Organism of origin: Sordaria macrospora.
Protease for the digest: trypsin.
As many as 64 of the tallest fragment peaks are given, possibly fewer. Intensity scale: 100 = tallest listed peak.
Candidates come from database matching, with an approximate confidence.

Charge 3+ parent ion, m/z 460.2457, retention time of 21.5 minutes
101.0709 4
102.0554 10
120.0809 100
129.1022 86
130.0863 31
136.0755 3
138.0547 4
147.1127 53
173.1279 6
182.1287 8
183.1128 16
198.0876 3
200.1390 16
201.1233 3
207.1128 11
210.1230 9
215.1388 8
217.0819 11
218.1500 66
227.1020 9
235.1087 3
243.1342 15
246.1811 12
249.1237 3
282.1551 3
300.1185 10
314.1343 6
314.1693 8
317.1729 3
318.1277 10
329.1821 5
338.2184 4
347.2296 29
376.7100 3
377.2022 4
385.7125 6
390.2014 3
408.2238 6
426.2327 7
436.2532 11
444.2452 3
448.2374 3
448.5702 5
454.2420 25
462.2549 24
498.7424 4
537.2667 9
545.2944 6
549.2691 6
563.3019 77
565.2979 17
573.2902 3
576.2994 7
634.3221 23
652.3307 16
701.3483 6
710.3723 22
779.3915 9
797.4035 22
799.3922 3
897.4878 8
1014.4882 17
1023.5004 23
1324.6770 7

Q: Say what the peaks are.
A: 147.1127 = y1 | 246.1811 = y2 | 347.2296 = y3 | 462.2549 = y4 | 563.3019 = y5 | 282.1551 = y5++ | 710.3723 = y6 | 797.4035 = y7 | 1023.5004 = y9 | 576.2994 = y10++ | 129.1022 = y1-H2O | 130.0863 = y1-NH3 | 444.2452 = y4-H2O | 545.2944 = y5-H2O | 779.3915 = y7-H2O | 390.2014 = y7-H2O++ | 210.1230 = b2-H2O | 338.2184 = b3-H2O | 436.2532 = b4-NH3 | 565.2979 = b5-NH3 | 652.3307 = b6-NH3 | 799.3922 = b7-NH3 | 1014.4882 = b9-H2O | 101.0709 = a1 | 200.1390 = a2 | 454.2420 = precursor-H2O+++ | 173.1279 = internal TV-CO | 183.1128 = internal TV-H2O | 201.1233 = internal TV | 207.1128 = internal SF-CO | 217.0819 = internal ES | 227.1020 = internal PE | 235.1087 = internal SF | 249.1237 = internal FT | 300.1185 = internal TDT-H2O | 314.1343 = internal PES | 318.1277 = internal TDT | 102.0554 = Imm-E | 120.0809 = Imm-F

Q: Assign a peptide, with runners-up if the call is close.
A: QVKPESFTDTVK
Conf.: firm
Other contenders: none close

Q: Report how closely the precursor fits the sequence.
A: Since the calculated m/z is 460.2453, the error works out to +0.9 ppm.

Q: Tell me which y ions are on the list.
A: y1, y2, y3, y4, y5, y6, y7, y9 and y10.

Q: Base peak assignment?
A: Ion: Imm-F. m/z: 120.0809. Corresponds to the immonium ion of phenylalanine.

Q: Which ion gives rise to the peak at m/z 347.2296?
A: The peak at m/z 347.2296 is assigned to y3, which represents the last 3 residues (TVK), charge 1+.